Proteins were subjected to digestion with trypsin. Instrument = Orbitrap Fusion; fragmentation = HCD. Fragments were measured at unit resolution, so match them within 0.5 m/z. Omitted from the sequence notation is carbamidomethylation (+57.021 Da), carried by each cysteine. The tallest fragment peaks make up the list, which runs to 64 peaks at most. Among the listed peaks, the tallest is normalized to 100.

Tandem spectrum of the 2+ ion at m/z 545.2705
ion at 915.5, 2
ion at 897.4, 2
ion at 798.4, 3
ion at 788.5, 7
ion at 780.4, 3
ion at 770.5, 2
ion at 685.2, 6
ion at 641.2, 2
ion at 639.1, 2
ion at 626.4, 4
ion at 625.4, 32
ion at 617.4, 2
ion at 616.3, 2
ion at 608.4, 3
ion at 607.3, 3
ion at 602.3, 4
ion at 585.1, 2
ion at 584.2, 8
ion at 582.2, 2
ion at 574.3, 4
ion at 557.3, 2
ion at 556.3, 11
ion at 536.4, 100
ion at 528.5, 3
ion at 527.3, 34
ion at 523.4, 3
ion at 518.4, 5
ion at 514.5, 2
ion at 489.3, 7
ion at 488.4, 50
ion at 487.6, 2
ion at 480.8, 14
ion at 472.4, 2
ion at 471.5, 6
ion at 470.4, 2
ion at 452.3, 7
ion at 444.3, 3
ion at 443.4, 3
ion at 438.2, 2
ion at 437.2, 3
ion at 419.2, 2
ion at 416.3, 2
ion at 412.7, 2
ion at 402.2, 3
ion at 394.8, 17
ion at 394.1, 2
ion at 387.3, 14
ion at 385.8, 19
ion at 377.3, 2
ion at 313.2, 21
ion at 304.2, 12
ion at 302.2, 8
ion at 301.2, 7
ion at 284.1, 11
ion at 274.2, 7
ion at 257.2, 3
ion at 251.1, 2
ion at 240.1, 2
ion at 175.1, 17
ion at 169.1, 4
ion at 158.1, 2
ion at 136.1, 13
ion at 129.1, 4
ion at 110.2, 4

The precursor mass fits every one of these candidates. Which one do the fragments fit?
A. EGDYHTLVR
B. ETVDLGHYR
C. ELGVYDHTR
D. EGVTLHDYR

A, i.e. EGDYHTLVR. The b and y ion matches total 14 for A, 3 for B, 4 for C and 5 for D.

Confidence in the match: secure, 99%
Peak assignments: 110.2 H immonium, 136.1 Y immonium, 169.1 b2-H2O, 175.1 y1, 257.2 y2-NH3, 284.1 b3-H2O, 302.2 b3, 304.2 y5-H2O(2+), 313.2 y5(2+), 385.8 y6-H2O(2+), 387.3 y3, 394.8 y6(2+), 437.2 a4, 452.3 y7(2+), 470.4 y4-H2O, 480.8 y8(2+), 488.4 y4, 489.3 y4 M+1, 536.4 parent-H2O(2+), 574.3 a5, 584.2 b5-H2O, 585.1 b5-H2O M+1, 602.3 b5, 607.3 y5-H2O, 625.4 y5, 626.4 y5 M+1, 685.2 b6-H2O, 770.5 y6-H2O, 788.5 y6, 798.4 b7-H2O, 897.4 b8-H2O, 915.5 b8